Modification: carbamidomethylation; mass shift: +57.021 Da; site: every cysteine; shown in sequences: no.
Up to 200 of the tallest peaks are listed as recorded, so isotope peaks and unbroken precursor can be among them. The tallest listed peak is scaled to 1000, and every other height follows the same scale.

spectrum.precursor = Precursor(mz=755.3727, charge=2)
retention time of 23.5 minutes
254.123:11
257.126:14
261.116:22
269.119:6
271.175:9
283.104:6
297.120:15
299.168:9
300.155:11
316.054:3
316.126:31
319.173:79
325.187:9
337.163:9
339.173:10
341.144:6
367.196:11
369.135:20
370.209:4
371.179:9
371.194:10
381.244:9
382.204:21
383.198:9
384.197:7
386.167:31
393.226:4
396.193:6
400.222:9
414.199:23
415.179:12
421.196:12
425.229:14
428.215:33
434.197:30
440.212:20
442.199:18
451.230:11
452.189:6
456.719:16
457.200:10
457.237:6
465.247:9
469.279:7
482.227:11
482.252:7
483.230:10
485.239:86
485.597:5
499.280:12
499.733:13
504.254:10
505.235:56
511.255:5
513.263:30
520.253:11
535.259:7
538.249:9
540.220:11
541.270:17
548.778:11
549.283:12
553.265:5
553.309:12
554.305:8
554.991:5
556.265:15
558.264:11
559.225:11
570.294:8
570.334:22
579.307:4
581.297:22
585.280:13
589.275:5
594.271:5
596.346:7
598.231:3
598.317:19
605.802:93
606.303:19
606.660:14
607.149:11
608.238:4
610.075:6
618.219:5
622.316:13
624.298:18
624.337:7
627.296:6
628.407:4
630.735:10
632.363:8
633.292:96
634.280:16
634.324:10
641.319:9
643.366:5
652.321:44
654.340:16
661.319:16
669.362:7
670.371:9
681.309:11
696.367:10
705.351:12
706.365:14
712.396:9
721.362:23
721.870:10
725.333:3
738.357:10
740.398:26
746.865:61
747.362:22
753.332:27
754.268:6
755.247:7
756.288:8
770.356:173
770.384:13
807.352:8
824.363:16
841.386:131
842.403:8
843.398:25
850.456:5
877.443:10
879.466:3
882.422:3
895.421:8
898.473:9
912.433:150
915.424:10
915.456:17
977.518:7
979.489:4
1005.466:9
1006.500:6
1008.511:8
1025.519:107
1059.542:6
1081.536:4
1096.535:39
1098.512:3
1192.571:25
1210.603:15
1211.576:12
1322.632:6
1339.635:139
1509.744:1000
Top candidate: AVENALAAHQADSGR [0.99]
Modified residues: none
Formula: C61H100N22O23
Monoisotopic mass: 1508.7332 Da
Share of listed intensity explained: 71%
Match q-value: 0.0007
Species: Caulobacter vibrioides
Precursor neutral mass: 1508.731 Da
Specificity: one end was not made by the enzyme
Order taken from the database: A1-V2, S13-R15
Assigned peaks: y3 319.173; y4 434.197; y5 505.235; y6 633.292; y7 770.356; y8 841.386; y8++ 421.196; y9 912.433; y9++ 456.719; y10 1025.519; y10++ 513.263; y11 1096.535; y11++ 548.778; y12 1210.603; y12++ 605.802; y13 1339.635; b3 300.155; b4 414.199; b5 485.239; b6 598.317; b7 669.362; b8 740.398; b9 877.443; y7-NH3 753.332; y8-NH3 824.363; y9-NH3 895.421; y10-H2O++ 504.254; y12-H2O 1192.571; y13-NH3 1322.632; y13-H2O++ 661.319; b4-H2O 396.193; b6-NH3 581.297; b7-NH3 652.321; b11-NH3 1059.542; a8 712.396; parent-NH3++ 746.865; parent 1509.744; int. AHQ 337.163; int. NALA 370.209; int. LAAH 393.226; int. ENAL 428.215; int. HQAD 452.189; y11++ iso1 549.283; y12++ iso1 606.303; parent-NH3++ iso1 747.362

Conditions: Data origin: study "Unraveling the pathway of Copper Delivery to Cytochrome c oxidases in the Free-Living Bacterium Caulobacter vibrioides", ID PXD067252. Organism of origin: Caulobacter vibrioides NA1000. Washed cell pellets lysed by pressure disruption with 0.01% SDS; FASP with DTT/iodoacetamide and overnight trypsin digestion; nanoElute C18 25 cm nano-LC coupled to timsTOF Pro, DDA-PASEF, Mascot search. Conditions of this sample: strain: NA1000; material: whole cells. Digestion enzyme: trypsin. The mass spectrometer used for acquisition was timsTOF Pro.